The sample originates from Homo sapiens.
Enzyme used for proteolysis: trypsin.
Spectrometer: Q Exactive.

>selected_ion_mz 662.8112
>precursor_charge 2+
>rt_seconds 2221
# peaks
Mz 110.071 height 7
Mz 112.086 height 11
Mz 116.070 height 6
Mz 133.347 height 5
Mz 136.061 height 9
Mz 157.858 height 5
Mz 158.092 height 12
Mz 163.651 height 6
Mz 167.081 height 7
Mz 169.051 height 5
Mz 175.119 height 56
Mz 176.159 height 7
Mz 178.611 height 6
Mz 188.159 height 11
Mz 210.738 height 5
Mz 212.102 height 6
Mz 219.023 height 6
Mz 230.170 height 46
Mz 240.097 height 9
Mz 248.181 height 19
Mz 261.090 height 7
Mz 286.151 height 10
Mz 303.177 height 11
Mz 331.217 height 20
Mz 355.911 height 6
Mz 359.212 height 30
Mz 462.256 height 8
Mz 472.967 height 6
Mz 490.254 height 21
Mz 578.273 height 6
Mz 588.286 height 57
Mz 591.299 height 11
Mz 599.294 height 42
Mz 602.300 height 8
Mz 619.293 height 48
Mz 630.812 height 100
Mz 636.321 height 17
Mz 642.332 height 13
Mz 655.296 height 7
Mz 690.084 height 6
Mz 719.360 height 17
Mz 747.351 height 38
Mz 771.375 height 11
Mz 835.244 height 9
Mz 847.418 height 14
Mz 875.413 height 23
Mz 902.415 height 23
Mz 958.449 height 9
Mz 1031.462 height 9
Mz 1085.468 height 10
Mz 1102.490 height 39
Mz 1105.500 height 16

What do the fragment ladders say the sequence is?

The precursor at m/z 662.8112 with charge 2+ has a neutral mass of 1323.608 Da.

The y-ion series, read from the C-terminus, with a start of 19.018 (water plus a proton):
y1 175.119: +156.101 = R
y2 303.177: +128.058 = Q
y4 578.273: +275.096 = perhaps M(+15.99) + Q (order unknown)
From the last y ion up to MH+: 746.34 = a gap (residues unknown)

b series from the N-terminal end, starting value H+ (1.007):
b1 359.212: +358.205 = E with the terminal +229.16
b2 490.254: +131.042 = M
b3 619.293: +129.039 = E
b4 747.351: +128.058 = Q
b5 875.413: +128.062 = Q
Last b ion to whole peptide (MH+, less water): 431.19 = a gap (residues unknown)

From b 875.413, y 303.177 and the neutral mass: 147.03 = M(+15.99)

Answer: the peptide is (tmt)-EMEQQM(ox)QR, with calculated mass 1323.611 Da.

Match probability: 99%
Assignments: 112.086 imm R-17; 158.092 y1-17; 175.119 y1; 230.170 cleaved tag; 286.151 y2-17; 303.177 y2; 331.217 a1; 359.212 b1; 462.256 a2; 490.254 b2; 578.273 y4; 591.299 a3; 619.293 b3; 630.812 precursor-64^2; 642.332 y5-64; 719.360 a4; 747.351 b4; 771.375 y6-64; 847.418 a5; 875.413 b5; 902.415 y7-64; 958.449 b6-64